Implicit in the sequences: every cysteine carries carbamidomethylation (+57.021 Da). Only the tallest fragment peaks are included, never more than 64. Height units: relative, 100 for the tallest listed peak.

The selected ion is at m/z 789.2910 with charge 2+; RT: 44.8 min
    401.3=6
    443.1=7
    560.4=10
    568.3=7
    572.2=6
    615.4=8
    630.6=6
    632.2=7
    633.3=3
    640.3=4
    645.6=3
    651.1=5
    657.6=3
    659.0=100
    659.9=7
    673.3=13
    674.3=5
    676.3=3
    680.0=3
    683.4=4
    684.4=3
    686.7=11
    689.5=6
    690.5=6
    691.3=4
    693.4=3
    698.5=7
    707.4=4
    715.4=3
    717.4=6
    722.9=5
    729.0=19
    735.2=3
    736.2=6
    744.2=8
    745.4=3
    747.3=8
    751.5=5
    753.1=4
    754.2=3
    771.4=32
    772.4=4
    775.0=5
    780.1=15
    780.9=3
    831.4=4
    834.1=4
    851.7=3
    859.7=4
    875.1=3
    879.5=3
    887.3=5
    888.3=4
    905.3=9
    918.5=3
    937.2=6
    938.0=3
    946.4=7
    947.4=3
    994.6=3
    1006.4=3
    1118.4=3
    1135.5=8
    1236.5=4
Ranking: {"NICDEDSATETCY": 0.99}
Molecular formula: C61H92N16O29S2 | Error: +1.1 ppm | Share of listed intensity explained: 25% | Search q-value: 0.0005 | Protein match: Immunoglobulin J chain (JCHAIN, P01591) | Residues: 112-124 | Measured neutral mass: 1576.567 Da | Stretches of unproven order: N1-E5, C12-Y13
Ion assignments: 443.1 -> y3+, 572.2 -> y4+, 673.3 -> y5+, 744.2 -> y6+, 831.4 -> y7+, 946.4 -> y8+, 632.2 -> b5+, 747.3 -> b6+, 905.3 -> b8+, 1006.4 -> b9+, 1135.5 -> b10+, 1236.5 -> b11+, 887.3 -> b8-H2O+, 1118.4 -> b10-NH3+, 780.1 -> precursor-H2O++, 633.3 -> b5+ M+1, 674.3 -> y5+ M+1, 947.4 -> y8+ M+1

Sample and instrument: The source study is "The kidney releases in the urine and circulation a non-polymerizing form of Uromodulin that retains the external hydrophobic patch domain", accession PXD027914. Species sampled: Homo sapiens. The sample: method: Orbitrap Fusion Lumos, chymotrypsin digest, CID. The proteins underwent chymotrypsin digestion. Fragmentation used: CID. Fragment masses are of low resolution, good to about 0.5 m/z.